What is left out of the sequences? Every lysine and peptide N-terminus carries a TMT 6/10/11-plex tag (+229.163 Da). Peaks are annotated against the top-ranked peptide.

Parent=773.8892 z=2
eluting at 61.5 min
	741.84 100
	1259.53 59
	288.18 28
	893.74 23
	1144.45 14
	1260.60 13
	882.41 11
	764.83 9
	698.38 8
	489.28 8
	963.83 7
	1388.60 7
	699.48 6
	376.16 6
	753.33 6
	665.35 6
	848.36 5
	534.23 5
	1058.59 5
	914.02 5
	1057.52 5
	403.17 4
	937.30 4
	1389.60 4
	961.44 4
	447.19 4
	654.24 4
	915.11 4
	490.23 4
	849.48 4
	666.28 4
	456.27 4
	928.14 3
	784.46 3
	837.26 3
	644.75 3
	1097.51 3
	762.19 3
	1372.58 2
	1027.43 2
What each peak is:
y2 288.18
y3 403.17
y7++ 447.19
b3-H2O 489.28
b4 654.24
y5 665.35
b5 753.33
precursor-H2O++ 764.83
b6 882.41
y9 1097.51
b8 1144.45
b9 1259.53
y10 1260.60
b10 1372.58
Best match: GYGFVEFDDLR (99%)
Mods: only the fixed ones | Molecular formula: C69[13C]4H104N15[15N]O21 | Precursor mass error: -1.8 ppm | Bond coverage: 8 of 10 | Protein: Serine/arginine-rich splicing factor 4 (SRSF4, Q08170) | Location: 36-46 | Neutral mass: 1545.764 Da

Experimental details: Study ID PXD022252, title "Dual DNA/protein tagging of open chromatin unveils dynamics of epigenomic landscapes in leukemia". The material is from Homo sapiens. Experimental condition: material: nuclear lysate; extract: streptavidin enrichment of biotin-tagged chromatin proteins. Cleaved with trypsin. Data were collected with CID fragmentation on LTQ Orbitrap. Fragment m/z values are accurate only to about 0.5.